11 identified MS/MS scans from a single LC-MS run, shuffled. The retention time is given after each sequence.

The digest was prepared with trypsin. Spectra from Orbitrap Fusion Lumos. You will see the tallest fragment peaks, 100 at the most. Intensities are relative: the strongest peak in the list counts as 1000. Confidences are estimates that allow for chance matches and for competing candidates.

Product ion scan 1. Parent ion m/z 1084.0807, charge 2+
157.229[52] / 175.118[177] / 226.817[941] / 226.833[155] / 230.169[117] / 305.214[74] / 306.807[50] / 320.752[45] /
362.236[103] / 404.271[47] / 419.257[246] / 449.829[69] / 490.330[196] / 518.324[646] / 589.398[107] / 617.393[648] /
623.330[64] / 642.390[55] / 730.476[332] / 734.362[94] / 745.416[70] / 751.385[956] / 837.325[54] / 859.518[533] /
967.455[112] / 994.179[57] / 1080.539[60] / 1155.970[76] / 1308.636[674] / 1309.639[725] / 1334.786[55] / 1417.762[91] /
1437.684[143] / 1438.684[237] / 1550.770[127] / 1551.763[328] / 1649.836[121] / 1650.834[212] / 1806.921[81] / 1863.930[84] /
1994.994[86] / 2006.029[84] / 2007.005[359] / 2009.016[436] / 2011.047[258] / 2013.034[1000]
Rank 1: [TMTpro]-GGVVIEPMLTDQWYVR (near certain)
Ions assigned: 175.118 y1, 623.330 y4, 751.385 y5, 967.455 y7, 1080.539 y8, 1308.636 y10, 1437.684 y11, 1550.770 y12, 1649.836 y13, 362.236 b1, 419.257 b2, 518.324 b3, 617.393 b4, 730.476 b5, 859.518 b6, 734.362 y5-NH3, 490.330 a3, 589.398 a4, 305.214 tag ion, 1309.639 y10+i, 1438.684 y11+i, 1650.834 y13+i
Elution time: 86.3 minutes

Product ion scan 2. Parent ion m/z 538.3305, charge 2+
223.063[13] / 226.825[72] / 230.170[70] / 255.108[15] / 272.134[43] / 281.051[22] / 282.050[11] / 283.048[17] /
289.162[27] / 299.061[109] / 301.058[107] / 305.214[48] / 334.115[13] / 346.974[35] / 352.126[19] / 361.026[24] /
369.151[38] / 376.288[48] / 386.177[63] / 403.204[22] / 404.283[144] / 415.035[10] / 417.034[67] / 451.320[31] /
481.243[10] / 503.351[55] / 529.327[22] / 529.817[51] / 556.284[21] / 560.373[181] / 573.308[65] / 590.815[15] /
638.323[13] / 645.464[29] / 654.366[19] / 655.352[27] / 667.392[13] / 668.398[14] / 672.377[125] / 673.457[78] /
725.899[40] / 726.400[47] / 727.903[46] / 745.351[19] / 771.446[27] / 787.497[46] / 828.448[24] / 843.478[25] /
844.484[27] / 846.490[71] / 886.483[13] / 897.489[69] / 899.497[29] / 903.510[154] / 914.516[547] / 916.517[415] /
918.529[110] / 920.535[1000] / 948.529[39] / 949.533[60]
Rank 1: [TMTpro]-VVGINNR (near certain)
Ions assigned: 289.162 y2, 403.204 y3, 573.308 y5, 672.377 y6, 404.283 b1, 503.351 b2, 560.373 b3, 673.457 b4, 787.497 b5, 272.134 y2-NH3, 386.177 y3-NH3, 556.284 y5-NH3, 655.352 y6-NH3, 376.288 a1, 645.464 a4, 529.327 prec-H2O^2, 529.817 prec-NH3^2, 305.214 tag ion
Elution time: 43.4 minutes

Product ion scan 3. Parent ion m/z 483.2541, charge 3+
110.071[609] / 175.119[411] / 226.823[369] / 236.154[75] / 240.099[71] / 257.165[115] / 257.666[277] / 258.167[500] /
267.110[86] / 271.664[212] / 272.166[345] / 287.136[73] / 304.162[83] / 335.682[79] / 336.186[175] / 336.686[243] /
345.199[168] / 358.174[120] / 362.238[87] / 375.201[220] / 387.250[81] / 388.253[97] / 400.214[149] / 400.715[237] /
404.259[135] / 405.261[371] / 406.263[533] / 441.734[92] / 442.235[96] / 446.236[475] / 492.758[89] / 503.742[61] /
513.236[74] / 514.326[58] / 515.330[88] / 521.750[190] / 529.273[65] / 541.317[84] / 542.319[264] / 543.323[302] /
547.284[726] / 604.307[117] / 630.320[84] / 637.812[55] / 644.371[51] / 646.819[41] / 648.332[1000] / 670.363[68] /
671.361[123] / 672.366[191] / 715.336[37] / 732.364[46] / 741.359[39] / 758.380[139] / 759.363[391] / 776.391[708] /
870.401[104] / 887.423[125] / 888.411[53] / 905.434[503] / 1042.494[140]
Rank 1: [TMTpro]-THEQTTAAER (near certain)
Ions assigned: 175.119 y1, 304.162 y2, 375.201 y3, 446.236 y4, 547.284 y5, 648.332 y6, 776.391 y7, 905.434 y8, 1042.494 y9, 521.750 y9^2, 406.263 b1, 543.323 b2, 272.166 b2^2, 672.366 b3, 336.686 b3^2, 400.715 b4^2, 287.136 y2-NH3, 358.174 y3-NH3, 529.273 y5-H2O, 630.320 y6-H2O, 758.380 y7-H2O, 759.363 y7-NH3, 887.423 y8-H2O, 888.411 y8-NH3, 513.236 y9-NH3^2, 442.235 b5-H2O^2, 492.758 b6-H2O^2, 515.330 a2, 644.371 a3, 267.110 int. HE, 110.071 imm(H)
Elution time: 18.4 minutes

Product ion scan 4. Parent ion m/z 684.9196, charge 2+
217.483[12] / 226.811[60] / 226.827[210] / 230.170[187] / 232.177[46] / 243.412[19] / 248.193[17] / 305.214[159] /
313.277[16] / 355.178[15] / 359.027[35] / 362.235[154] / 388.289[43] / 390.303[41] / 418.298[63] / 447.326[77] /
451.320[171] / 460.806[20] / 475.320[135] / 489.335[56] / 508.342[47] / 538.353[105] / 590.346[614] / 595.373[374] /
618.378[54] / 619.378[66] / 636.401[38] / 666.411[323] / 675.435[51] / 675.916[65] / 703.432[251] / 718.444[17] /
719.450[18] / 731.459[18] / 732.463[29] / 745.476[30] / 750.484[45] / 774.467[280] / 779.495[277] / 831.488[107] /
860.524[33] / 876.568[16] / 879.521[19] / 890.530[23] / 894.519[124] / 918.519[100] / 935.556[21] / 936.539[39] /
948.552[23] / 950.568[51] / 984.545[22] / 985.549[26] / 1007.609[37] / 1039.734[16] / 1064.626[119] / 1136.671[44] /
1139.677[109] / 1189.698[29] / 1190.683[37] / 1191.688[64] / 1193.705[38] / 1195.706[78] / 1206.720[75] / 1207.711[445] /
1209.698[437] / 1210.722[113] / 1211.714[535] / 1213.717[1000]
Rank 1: [TMTpro]-GIDIAGSK[TMTpro] (very likely)
Ions assigned: 451.320 y1, 538.353 y2, 595.373 y3, 666.411 y4, 779.495 y5, 894.519 y6, 1007.609 y7, 362.235 b1, 475.320 b2, 590.346 b3, 703.432 b4, 774.467 b5, 831.488 b6, 918.519 b7, 447.326 a2, 675.435 a4, 890.530 a7, 675.916 prec-H2O^2, 305.214 tag ion
Elution time: 56.3 minutes

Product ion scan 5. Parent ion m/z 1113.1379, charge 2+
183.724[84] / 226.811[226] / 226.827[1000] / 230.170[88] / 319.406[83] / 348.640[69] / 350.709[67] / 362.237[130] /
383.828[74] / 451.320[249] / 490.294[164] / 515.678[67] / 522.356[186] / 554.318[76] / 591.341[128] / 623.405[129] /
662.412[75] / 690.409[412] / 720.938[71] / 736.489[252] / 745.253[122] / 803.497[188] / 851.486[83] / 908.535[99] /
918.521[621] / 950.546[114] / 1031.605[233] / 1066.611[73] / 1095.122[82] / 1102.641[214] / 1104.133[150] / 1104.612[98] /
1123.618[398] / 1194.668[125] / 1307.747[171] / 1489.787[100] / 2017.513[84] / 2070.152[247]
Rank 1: [TMTpro]-GQTVLDLAGGTGDLTAK[TMTpro] (near certain)
Ions assigned: 451.320 y1, 522.356 y2, 623.405 y3, 736.489 y4, 908.535 y6, 1066.611 y8, 1123.618 y9, 1194.668 y10, 1307.747 y11, 362.237 b1, 490.294 b2, 591.341 b3, 690.409 b4, 803.497 b5, 918.521 b6, 1031.605 b7, 1102.641 b8, 1489.787 b13, 662.412 a4, 1104.133 prec-H2O^2, 1104.612 prec-NH3^2
Elution time: 76.1 minutes

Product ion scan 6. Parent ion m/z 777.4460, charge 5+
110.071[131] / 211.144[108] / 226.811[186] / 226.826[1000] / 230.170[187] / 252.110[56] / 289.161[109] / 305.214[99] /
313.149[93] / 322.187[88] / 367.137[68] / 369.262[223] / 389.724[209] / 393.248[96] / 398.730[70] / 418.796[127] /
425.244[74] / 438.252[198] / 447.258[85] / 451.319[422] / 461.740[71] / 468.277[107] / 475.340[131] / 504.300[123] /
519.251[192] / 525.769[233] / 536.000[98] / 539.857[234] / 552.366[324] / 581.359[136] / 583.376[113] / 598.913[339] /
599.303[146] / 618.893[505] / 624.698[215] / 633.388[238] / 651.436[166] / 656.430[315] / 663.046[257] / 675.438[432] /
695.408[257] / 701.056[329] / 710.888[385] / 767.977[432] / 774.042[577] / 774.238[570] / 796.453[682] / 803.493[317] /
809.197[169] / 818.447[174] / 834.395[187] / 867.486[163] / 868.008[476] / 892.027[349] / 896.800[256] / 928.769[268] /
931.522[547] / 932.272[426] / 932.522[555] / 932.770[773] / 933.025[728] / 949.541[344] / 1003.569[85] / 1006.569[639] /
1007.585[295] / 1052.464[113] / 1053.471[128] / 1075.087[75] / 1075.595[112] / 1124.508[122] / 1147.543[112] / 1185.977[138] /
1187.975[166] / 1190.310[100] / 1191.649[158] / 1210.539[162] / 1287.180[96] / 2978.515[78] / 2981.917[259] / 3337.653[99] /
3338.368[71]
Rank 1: [TMTpro]-K[TMTpro]VLESAIANAEHNDGADIDDLK[TMTpro]VTK[TMTpro] (near certain)
Ions assigned: 451.319 y1, 552.366 y2, 651.436 y3, 598.913 y5^2, 656.430 y6^2, 892.027 y11^2, 949.541 y12^2, 1006.569 y13^2, 1075.087 y14^2, 369.262 b1^2, 418.796 b2^2, 475.340 b3^2, 539.857 b4^2, 583.376 b5^2, 618.893 b6^2, 675.438 b7^2, 767.977 b9^2, 803.493 b10^2, 868.008 b11^2, 624.698 b12^3, 701.056 b14^3, 774.042 prec-NH3^5, 367.137 int. HND, 110.071 imm(H), 305.214 tag ion, 774.238 prec-NH3^5+i, 1075.595 y14^2+i
Probably mixed in: [TMTpro]-YLNTPIISAAM[Oxidation]DTVTENR/3 at m/z 777.07, with 289.161 y2, 519.251 y4, 581.359 b2, 695.408 b3, 796.453 b4, 834.395 y7, 1052.464 y9, 1210.539 y11
Elution time: 78.0 minutes

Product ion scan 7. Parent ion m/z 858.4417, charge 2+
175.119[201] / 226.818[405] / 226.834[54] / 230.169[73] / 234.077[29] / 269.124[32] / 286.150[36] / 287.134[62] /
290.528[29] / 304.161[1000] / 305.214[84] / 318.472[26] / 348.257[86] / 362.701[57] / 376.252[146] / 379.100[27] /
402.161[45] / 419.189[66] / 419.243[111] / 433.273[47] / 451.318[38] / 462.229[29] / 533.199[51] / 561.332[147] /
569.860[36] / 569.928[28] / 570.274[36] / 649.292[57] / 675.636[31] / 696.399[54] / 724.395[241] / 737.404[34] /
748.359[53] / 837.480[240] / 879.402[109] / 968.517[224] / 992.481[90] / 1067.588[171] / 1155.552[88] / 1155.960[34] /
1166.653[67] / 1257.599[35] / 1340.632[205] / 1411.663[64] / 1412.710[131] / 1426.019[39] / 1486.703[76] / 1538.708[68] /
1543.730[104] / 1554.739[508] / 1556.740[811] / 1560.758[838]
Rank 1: [TMTpro]-AGQYLMVVMDER (near certain)
Ions assigned: 175.119 y1, 304.161 y2, 419.189 y3, 649.292 y5, 748.359 y6, 879.402 y7, 992.481 y8, 1155.552 y9, 1340.632 y11, 376.252 b1, 433.273 b2, 561.332 b3, 724.395 b4, 837.480 b5, 968.517 b6, 1067.588 b7, 1166.653 b8, 1412.710 b10, 286.150 y2-H2O, 287.134 y2-NH3, 402.161 y3-NH3, 533.199 y4-NH3, 348.257 a1, 696.399 a4, 305.214 tag ion
Elution time: 82.0 minutes

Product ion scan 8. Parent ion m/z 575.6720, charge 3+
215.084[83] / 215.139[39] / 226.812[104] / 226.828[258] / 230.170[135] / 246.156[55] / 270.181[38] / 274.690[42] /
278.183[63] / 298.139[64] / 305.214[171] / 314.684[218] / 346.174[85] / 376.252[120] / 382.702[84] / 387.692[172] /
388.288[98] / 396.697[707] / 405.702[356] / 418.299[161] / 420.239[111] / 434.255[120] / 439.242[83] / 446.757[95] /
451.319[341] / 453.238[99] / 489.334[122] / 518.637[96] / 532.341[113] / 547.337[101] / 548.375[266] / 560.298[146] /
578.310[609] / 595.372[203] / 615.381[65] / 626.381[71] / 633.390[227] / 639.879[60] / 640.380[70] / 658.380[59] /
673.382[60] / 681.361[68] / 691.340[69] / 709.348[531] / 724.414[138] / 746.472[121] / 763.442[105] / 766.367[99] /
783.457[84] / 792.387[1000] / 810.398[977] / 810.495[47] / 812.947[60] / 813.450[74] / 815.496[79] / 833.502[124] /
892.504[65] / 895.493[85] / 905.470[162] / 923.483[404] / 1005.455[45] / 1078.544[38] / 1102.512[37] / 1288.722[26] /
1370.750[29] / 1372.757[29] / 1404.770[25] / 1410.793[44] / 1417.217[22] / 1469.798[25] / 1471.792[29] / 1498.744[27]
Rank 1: [TMTpro]-LNTLSPAEGSK[TMTpro] (near certain)
Ions assigned: 451.319 y1, 595.372 y3, 724.414 y4, 892.504 y6, 446.757 y6^2, 418.299 b1, 532.341 b2, 633.390 b3, 746.472 b4, 833.502 b5, 615.381 b3-H2O, 815.496 b5-H2O, 305.214 tag ion
Elution time: 58.6 minutes

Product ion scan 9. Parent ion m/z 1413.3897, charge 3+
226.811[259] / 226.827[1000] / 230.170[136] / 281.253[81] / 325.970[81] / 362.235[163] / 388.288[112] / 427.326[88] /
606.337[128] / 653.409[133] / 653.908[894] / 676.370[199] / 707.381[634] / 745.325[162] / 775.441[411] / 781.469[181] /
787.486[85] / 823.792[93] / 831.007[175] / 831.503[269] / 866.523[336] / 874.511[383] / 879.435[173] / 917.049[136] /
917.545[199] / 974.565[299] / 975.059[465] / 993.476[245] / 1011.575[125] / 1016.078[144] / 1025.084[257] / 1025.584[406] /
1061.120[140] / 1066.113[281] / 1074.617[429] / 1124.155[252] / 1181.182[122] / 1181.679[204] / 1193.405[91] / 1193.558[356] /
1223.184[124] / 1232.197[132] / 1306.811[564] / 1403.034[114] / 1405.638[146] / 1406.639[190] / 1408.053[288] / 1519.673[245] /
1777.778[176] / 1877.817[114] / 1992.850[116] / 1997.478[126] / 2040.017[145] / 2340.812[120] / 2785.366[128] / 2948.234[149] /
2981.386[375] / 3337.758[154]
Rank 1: [TMTpro]-GWQVVK[TMTpro]PGTVATDTVVNTGAEGGPDAENGDTGQFVR (near certain)
Ions assigned: 606.337 y5, 707.381 y6, 879.435 y8, 993.476 y9, 1193.558 y11, 1405.638 y13, 1519.673 y15, 1877.817 y19, 362.235 b1, 676.370 b3, 775.441 b4, 874.511 b5, 1306.811 b6, 653.908 b6^2, 781.469 b9^2, 831.007 b10^2, 866.523 b11^2, 917.049 b12^2, 974.565 b13^2, 1025.084 b14^2, 1074.617 b15^2, 1124.155 b16^2, 1181.182 b17^2, 1016.078 b14-H2O^2, 1066.113 b15-NH3^2, 1223.184 b18-NH3^2, 831.503 b10^2+i, 917.545 b12^2+i, 975.059 b13^2+i, 1025.584 b14^2+i, 1181.679 b17^2+i, 1406.639 y13+i
Elution time: 72.9 minutes

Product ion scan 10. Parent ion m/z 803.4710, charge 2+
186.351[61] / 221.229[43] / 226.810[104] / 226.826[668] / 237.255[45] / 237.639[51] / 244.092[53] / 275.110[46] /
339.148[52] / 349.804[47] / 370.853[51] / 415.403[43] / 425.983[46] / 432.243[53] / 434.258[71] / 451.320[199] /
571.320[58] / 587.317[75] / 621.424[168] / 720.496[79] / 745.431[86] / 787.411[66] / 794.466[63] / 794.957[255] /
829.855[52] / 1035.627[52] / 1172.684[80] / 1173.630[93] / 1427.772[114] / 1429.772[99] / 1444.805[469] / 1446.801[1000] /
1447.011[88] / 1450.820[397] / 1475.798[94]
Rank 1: [TMTpro]-EHEWLRK[TMTpro] (very likely)
Ions assigned: 451.320 y1, 720.496 y3, 1035.627 y5, 1172.684 y6, 434.258 b1, 571.320 b2, 794.466 prec-H2O^2, 794.957 prec-NH3^2
Elution time: 46.1 minutes

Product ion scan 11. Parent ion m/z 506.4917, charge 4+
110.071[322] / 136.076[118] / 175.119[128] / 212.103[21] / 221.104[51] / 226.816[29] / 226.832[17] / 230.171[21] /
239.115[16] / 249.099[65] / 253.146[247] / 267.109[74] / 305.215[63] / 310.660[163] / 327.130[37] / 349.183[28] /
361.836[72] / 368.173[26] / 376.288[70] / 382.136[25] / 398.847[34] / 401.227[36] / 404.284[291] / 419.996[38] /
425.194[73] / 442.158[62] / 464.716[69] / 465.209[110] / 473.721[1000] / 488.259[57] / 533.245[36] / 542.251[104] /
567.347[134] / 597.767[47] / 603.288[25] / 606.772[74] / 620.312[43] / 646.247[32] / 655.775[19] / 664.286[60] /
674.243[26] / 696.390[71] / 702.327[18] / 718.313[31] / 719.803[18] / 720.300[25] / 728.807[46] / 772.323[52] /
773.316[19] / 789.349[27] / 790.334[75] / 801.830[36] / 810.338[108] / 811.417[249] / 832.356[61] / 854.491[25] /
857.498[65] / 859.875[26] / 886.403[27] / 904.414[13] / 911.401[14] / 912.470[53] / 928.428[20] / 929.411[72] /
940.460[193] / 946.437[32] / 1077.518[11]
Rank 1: [TMTpro]-VYEDEHPNDDSSRR (near certain)
Ions assigned: 175.119 y1, 253.146 y4^2, 620.312 y5, 310.660 y5^2, 368.173 y6^2, 425.194 y7^2, 946.437 y8, 473.721 y8^2, 542.251 y9^2, 361.836 y9^3, 606.772 y10^2, 664.286 y11^2, 728.807 y12^2, 810.338 y13^2, 404.284 b1, 567.347 b2, 696.390 b3, 811.417 b4, 940.460 b5, 1077.518 b6, 702.327 b9^2, 401.227 y3-NH3, 488.259 y4-NH3, 603.288 y5-NH3, 718.313 y6-NH3, 832.356 y7-NH3, 928.428 y8-H2O, 929.411 y8-NH3, 464.716 y8-H2O^2, 465.209 y8-NH3^2, 533.245 y9-H2O^2, 597.767 y10-H2O^2, 655.775 y11-NH3^2, 719.803 y12-H2O^2, 720.300 y12-NH3^2, 801.830 y13-NH3^2, 376.288 a1, 912.470 a5, 212.103 int. PN, 239.115 int. EH-CO, 249.099 int. EH-H2O, 267.109 int. EH, 327.130 int. PND, 382.136 int. DEH, 442.158 int. PNDD, 110.071 imm(H), 136.076 imm(Y), 305.215 tag ion
Elution time: 29.1 minutes